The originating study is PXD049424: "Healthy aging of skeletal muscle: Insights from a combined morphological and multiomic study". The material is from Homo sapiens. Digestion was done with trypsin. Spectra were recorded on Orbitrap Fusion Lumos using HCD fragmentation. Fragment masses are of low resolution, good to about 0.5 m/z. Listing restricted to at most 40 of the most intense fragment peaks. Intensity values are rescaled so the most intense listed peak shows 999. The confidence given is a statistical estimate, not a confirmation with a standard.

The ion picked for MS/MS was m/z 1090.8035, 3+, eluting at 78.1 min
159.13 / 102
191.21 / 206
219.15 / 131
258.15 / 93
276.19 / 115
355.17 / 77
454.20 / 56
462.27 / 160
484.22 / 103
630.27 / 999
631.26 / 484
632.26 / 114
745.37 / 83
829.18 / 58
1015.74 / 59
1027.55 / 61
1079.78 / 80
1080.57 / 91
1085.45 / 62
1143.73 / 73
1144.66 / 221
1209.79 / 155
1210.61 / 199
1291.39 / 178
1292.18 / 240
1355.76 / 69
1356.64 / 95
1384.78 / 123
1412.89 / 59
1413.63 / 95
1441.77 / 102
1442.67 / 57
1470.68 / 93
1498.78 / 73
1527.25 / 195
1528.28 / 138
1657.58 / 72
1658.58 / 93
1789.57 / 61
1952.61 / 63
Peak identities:
- W immonium, 159.13
- a2, 191.21
- b2, 219.15
- b3-H2O or y2-H2O, 258.15
- y2 or b3, 276.19
- y3, 462.27
- y5, 630.27
- y5 M+1, 631.26
- y6, 745.37
- y13 2+, 829.18
- y16 2+, 1015.74
- b19-H2O 2+, 1027.55
- y17 2+, 1079.78
- y19 2+, 1209.79
- y20 2+, 1291.39
- y23 2+, 1412.89
- y12, 1470.68
Proposed peptide: FAGGGGGGEYMEQEEDWDRDLLLDPAWEK
Posterior probability: 90%
Theoretical neutral mass: 3269.4248 Da; Backbone bonds with an ion: 11 of 28; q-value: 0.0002; Order taken from the database: F1-A2, G7-E9, M11-E12, E14-D16, D18-L23, P25-A26, W27-K29